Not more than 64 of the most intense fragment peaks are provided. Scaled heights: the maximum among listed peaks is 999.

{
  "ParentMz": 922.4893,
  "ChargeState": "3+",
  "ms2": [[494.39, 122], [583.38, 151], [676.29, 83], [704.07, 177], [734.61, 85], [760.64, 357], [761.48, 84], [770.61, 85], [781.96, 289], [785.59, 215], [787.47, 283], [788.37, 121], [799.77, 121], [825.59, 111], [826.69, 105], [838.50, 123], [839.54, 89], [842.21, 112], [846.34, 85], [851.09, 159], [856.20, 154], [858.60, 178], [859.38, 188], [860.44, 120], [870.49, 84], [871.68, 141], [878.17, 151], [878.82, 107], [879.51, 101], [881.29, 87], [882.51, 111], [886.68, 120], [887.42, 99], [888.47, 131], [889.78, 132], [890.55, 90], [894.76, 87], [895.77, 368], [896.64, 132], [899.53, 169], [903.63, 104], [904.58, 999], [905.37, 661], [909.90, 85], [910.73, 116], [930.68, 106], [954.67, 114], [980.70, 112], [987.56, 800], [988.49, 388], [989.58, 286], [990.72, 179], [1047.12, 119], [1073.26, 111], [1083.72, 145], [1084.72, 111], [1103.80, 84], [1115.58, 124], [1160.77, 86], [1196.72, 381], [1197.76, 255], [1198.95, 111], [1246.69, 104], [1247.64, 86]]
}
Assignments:
y8 987.56
y8 iso1 988.49
b12 1196.72
b15++ 760.64
b12 iso1 1197.76
y13++ or b8 785.59
b14++ 704.07
b9 899.53
b11 1083.72
y9 1115.58
y14++ 842.21
b11 iso1 1084.72
b9-NH3 882.51
y10 1246.69
y10 iso1 1247.64
y5 676.29
First choice: ELGAGPLFNAILPLLMQPTLEDQER
Probability correct: 0.90
Next best: none in contention
Molecular formula: C124H201N31O38S
Mass error: -0.3 ppm
Share of listed intensity explained: 32%
Bonds covered: 8 of 24
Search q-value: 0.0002
Precursor neutral mass: 2764.446 Da

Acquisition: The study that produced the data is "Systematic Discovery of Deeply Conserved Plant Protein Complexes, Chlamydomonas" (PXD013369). Organism(s): Chlamydomonas reinhardtii. Recorded for this sample: run type: fraction series; strain: UTEX 2337 (cell wall-less); material: whole cells; extract: nuclear extract (CelLytic PN kit); method: size exclusion fractionation (BioSep-SEC-s4000), Orbitrap Fusion; fraction: 27. Proteolysis was carried out with trypsin. Expect fragment mass errors of up to 0.5 m/z.